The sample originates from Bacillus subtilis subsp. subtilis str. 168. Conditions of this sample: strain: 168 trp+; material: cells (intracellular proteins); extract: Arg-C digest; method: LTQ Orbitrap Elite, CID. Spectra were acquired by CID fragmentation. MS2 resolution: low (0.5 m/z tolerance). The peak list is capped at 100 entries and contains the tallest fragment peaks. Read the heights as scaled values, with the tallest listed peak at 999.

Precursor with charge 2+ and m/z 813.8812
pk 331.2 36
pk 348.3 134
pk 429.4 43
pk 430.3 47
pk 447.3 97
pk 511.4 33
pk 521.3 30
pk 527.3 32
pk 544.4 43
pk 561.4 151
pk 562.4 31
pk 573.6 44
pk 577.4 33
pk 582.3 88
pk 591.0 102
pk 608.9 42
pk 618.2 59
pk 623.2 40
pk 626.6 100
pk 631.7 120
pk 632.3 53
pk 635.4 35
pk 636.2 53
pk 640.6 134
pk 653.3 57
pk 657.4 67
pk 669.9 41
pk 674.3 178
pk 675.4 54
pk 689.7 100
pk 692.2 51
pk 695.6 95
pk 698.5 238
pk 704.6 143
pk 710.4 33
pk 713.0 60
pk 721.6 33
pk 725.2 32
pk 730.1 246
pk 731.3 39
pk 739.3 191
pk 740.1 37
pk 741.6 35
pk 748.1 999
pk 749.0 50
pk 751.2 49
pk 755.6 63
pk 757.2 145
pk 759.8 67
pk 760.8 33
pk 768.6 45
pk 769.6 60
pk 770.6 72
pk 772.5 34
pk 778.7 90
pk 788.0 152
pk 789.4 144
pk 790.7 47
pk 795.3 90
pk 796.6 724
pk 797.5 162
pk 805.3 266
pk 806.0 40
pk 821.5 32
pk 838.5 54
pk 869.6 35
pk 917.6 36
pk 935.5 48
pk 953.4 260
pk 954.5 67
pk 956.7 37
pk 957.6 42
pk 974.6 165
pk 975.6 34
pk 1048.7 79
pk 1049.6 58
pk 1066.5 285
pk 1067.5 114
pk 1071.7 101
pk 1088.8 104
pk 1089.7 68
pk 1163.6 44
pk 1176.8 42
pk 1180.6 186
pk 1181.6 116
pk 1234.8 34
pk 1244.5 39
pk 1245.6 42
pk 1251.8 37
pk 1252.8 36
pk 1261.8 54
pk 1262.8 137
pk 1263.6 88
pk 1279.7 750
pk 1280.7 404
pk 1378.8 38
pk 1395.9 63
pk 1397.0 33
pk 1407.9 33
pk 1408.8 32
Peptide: AC[+57.0215]GSYNGKDINVKSN
Assignment confidence: 99%
Modifications: carbamidomethylation on C2; Precursor error: +0.7 ppm; Explained intensity: 55%; Bond coverage: 13 of 14; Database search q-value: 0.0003; Protein: Large ribosomal subunit protein bL32 (rpmF, O34687); Taxon: Bacillus subtilis; Measured neutral mass: 1625.748 Da; Order taken from the database: Y5-N6
Fragment ions:
b14 2+	748.1
b12	1279.7
b12 isotope	1280.7
b10	1066.5
b9	953.4
y13 2+	698.5
b11	1180.6
y6	674.3
y9	974.6
y5	561.4
y7	789.4
b13 2+	704.6
y3	348.3
b11 isotope	1181.6
b10 isotope	1067.5
b11 2+	591.0
y11 2+	626.6
y4	447.3
y14 2+	778.7
y6-NH3	657.4
b9 isotope	954.5
b6	653.3
b8	838.5
y6 isotope	675.4
b6-NH3	636.2
y4-NH3	430.3
b11-NH3	1163.6
y4-H2O	429.4
y5-NH3	544.4
y9-NH3	957.6
y12 2+	669.9
y13-NH3	1378.8
y9-H2O	956.7
y11	1251.8
y3-NH3	331.2
y11 isotope	1252.8
y8	917.6
y11-NH3	1234.8
y9 isotope	975.6
y7-NH3	772.5
b13	1407.9
b7	710.4
b8-NH3	821.5
b13 isotope	1408.8
y5 isotope	562.4
b5-H2O	521.3